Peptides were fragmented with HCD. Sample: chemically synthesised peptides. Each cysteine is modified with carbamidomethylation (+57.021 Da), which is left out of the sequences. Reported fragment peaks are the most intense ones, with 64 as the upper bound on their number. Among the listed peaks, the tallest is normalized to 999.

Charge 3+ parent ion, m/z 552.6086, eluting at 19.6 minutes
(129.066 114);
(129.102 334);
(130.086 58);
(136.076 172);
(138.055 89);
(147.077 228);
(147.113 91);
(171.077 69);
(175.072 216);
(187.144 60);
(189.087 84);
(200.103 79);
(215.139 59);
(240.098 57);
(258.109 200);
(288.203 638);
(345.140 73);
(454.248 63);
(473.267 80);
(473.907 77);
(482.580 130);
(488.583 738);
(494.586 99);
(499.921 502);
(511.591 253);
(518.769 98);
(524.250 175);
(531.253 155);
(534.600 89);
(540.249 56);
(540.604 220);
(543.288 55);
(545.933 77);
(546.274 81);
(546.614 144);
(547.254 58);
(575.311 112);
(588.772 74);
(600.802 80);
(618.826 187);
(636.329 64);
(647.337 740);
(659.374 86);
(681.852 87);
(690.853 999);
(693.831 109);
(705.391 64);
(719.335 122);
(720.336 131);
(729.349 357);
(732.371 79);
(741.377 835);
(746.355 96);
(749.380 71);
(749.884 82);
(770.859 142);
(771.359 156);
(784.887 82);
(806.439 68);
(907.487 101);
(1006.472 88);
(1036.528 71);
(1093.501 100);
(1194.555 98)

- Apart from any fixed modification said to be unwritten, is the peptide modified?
  No, nothing to report.

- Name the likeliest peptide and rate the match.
  #1 SSTSGSLETTSSKDIR, probability 99%

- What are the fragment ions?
  m/z 288.203: y2
m/z 705.391: y6
m/z 806.439: y7
m/z 907.487: y8
m/z 454.248: y8²⁺
m/z 1036.528: y9
m/z 518.769: y9²⁺
m/z 575.311: y10²⁺
m/z 618.826: y11²⁺
m/z 647.337: y12²⁺
m/z 690.853: y13²⁺
m/z 741.377: y14²⁺
m/z 494.586: y14³⁺
m/z 784.887: y15²⁺
m/z 175.072: b2
m/z 681.852: y13-H2O²⁺
m/z 732.371: y14-H2O²⁺
m/z 258.109: b3-H2O
m/z 345.140: b4-H2O
m/z 147.077: a2
m/z 171.077: internal ST-H2O
m/z 189.087: internal ST